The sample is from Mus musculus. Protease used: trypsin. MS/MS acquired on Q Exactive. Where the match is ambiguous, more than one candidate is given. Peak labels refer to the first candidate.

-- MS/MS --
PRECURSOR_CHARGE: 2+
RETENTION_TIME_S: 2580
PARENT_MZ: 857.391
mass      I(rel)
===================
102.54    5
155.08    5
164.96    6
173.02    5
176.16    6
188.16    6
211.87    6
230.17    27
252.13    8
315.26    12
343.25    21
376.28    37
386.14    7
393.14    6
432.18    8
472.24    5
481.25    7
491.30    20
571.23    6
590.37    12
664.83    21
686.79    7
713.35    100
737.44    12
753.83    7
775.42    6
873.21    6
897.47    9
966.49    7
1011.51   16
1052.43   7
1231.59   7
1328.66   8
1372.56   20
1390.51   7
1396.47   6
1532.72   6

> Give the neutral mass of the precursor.
It comes to 1712.767 Da, via (m/z − 1.00728) × 2.

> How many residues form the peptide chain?
Residue count: 12.

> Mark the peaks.
376.28 y1
491.30 y2
590.37 y3
737.44 y4
897.47 y5
1011.51 y6
1231.59 y8
1328.66 y9
664.83 y9 2+
713.35 y10 2+
386.14 b3
155.08 internal PG
252.13 internal PPG
432.18 internal PGYN

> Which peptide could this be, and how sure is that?
[Acetyl]-MDPPGYNC[Carbamidomethyl]FVDK[TMT6plex] (confidence 0.99)

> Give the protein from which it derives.
TBC1 domain family member 24 (Tbc1d24, Q3UUG6), residues 1 to 12.